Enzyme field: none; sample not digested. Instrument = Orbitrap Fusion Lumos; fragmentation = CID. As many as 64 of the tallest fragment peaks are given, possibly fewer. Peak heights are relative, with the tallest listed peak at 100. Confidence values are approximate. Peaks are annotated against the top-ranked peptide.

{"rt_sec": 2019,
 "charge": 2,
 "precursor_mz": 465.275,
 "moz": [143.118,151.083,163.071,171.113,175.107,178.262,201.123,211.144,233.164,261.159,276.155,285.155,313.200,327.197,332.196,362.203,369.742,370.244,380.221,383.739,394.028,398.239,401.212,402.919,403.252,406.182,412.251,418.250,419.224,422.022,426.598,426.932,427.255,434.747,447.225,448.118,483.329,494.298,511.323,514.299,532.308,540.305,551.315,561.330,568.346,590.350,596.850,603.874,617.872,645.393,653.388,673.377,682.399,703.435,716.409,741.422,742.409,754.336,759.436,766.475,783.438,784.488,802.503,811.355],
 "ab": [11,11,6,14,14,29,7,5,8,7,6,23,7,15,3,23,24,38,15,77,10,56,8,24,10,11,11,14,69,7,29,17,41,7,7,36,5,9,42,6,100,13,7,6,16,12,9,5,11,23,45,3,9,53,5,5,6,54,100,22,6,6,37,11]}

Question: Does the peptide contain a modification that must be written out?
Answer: No, none to report.

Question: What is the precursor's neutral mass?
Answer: In daltons, 928.535, from (m/z − 1.00728) × 2.

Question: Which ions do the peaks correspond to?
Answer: [(143.118, "a2"), (171.113, "b2"), (285.155, "b3"), (362.203, "y3"), (370.244, "a4"), (380.221, "y7 2+"), (398.239, "b4"), (401.212, "y4-H2O"), (419.224, "y4"), (483.329, "a5"), (494.298, "b5-NH3"), (511.323, "b5"), (514.299, "y5-H2O"), (532.308, "y5"), (551.315, "b6-NH3"), (568.346, "b6"), (645.393, "y6"), (741.422, "y7-H2O"), (742.409, "y7-NH3"), (759.436, "y7"), (783.438, "b8")]

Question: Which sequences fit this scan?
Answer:
1. AVNIIGSQK, good, 90%
2. AVNLLKNAS, speculative, 10%
The fragments do not clearly separate these candidates.

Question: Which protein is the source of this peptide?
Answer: Peroxidasin homolog (PXDN, Q92626), residues 504 to 512.

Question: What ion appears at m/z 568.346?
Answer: The peak at m/z 568.346 comes from b6, that is, the first 6 residues (AVNIIG), charge 1+.